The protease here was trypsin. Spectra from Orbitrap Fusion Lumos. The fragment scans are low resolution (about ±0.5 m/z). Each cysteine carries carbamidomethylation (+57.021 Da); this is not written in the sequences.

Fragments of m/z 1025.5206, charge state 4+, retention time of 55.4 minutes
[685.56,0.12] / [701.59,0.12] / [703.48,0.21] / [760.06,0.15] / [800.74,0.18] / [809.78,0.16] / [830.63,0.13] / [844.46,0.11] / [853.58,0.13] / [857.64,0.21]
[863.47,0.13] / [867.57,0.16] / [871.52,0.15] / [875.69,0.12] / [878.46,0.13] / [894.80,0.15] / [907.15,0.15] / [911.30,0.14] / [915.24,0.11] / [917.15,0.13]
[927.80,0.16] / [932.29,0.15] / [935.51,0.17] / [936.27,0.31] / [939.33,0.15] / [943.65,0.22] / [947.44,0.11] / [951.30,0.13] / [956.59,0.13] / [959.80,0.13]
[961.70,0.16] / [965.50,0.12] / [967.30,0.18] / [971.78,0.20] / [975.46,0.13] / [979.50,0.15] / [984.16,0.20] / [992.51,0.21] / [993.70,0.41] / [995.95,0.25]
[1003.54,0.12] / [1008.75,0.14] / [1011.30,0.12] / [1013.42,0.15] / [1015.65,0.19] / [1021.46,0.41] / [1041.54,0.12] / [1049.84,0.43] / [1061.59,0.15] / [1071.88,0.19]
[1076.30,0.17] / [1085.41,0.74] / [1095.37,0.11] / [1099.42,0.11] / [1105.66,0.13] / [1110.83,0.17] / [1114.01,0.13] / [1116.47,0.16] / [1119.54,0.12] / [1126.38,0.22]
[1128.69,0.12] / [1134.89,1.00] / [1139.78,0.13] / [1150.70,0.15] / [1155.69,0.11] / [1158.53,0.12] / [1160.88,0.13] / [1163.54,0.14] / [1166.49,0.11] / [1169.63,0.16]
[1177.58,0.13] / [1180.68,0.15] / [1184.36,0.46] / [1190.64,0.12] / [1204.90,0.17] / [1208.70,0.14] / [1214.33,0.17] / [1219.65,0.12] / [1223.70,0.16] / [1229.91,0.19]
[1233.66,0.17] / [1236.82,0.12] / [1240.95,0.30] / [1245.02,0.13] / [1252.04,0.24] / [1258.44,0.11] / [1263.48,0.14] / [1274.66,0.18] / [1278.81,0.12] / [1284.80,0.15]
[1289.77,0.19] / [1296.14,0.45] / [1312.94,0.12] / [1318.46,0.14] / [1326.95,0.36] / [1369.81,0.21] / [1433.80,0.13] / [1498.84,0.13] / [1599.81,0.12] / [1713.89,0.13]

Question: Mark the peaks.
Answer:
- y6, 701.59
- y7 +E, 830.63
- y8 +L, 943.65
- y12, 1369.81
- y13 +E, 1498.84
- y14 +T, 1599.81
- y15 +N, 1713.89
- y19++, 1049.84
- y20++ +A, 1085.41
- y21++ +V, 1134.89
- y22++ +V, 1184.36
- y23++ +L, 1240.95
- y25++ +GD, 1326.95
- y37+++, 1296.14
- precursor-H2O++++, 1021.46

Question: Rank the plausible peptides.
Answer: {"ITPGSKSAQSQM(+15.99)SQGDLVVAIDGVNTEGMTHLEAQNKIK": 0.95}

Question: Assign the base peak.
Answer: The peak at m/z 1134.89 is the ion y21++, which here means the last 21 residues (VAIDGVNTEGMTHLEAQNKIK), charge 2+.

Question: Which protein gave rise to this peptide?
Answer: LIM domain-binding protein 3 isoform X1 (LDB3, A0A6J0ULN4), residues 32 to 70.

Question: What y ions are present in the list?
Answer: y6, y7, y8, y12, y13, y14, y15, y19, y20, y21, y22, y23, y25 and y37.

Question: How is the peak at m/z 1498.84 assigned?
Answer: The peak at m/z 1498.84 comes from y13, that is, the last 13 residues (EGMTHLEAQNKIK), charge 1+.